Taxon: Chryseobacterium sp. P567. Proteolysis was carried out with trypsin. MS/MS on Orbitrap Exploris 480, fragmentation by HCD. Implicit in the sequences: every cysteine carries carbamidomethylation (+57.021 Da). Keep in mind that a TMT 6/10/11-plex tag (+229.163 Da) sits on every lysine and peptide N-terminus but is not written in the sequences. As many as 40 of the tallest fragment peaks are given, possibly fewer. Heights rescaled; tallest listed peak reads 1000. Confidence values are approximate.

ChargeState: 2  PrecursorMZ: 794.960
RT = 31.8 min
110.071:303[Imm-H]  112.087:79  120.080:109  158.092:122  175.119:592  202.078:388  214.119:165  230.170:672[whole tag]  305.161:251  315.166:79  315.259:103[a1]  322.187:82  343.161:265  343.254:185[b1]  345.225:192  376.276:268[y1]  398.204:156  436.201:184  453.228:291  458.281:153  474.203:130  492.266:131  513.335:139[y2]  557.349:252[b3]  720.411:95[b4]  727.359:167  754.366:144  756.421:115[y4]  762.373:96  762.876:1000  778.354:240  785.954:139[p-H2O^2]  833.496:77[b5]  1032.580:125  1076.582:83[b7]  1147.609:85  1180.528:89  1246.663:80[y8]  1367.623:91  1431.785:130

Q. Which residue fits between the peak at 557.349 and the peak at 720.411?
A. It works out to 163.062, which fits tyrosine (Y) (residue mass 163.063).

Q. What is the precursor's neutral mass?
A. In daltons, 1587.905, from (m/z − 1.00728) × 2.

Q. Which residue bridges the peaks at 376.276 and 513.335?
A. Here the gap is 137.059, a match for histidine (H) with its residue mass of 137.059.

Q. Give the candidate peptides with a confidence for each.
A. LVDYINEHK
Reliability: confident

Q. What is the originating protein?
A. 3-phosphoglycerate dehydrogenase (EG352_22695, A0AAD0YWF2, Chryseobacterium indologenes), residues 34 to 42; number of other genes with the same peptide: 2.

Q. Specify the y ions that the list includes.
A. y1, y2, y4 and y8.

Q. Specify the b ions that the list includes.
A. b1, b3, b4, b5 and b7.